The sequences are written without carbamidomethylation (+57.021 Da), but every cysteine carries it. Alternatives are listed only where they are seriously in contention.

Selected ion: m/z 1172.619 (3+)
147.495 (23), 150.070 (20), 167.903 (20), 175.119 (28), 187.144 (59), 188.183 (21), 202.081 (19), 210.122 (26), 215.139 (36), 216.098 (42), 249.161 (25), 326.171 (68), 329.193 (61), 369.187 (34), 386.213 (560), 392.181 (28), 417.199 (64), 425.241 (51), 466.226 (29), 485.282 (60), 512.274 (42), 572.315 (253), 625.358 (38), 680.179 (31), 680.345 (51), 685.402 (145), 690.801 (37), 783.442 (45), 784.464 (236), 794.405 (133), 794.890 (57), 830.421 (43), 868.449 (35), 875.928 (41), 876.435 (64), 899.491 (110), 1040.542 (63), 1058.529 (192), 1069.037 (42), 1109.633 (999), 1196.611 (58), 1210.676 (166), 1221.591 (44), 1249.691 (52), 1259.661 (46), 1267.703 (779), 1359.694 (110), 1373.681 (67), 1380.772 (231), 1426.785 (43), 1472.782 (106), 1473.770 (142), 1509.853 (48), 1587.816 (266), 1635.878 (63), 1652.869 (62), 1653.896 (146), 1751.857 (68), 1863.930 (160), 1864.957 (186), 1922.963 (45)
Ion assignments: 175.119 = y1 +R, 329.193 = y3 +PG, 386.213 = y4 +G, 485.282 = y5 +V, 572.315 = y6 +S, 685.402 = y7 +I, 784.464 = y8 +V, 899.491 = y9 +D, 1109.633 = y11 +PI, 1210.676 = y12 +T, 1267.703 = y13 +G, 1380.772 = y14 +L, 1652.869 = y17 +GSQ, 215.139 = b2 +TL, 417.199 = b4 +SD, 783.442 = b7 +LPR, 1196.611 = b11, 1359.694 = b12 +Y, 680.345 = b12++, 1472.782 = b13 +I, 1587.816 = b14 +D, 794.405 = b14++, 875.928 = b15++ +Y, 1863.930 = b16 +L, 369.187 = y4-NH3, 1249.691 = y13-H2O, 625.358 = y13-H2O++, 1635.878 = y17-NH3, 1259.661 = y24-NH3++, 512.274 = b5-H2O, 187.144 = a2, 216.098 = internal TN, 326.171 = internal DLP, 392.181 = internal YID, 425.241 = internal PIDV, 876.435 = b15++ isotope
Sequences that fit: {"TLSDLPRPTTNYIDYLGSQLGTPIDVISVGPGR": 0.99}
Modified residues: none; Molecular formula: C156H251N41O51; Matched intensity: 78%; Bond coverage: 21 of 32; Taxon: Bdellovibrio bacteriovorus; Neutral mass: 3514.835 Da

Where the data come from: The digesting enzyme was trypsin. MS2 fragmentation method: HCD.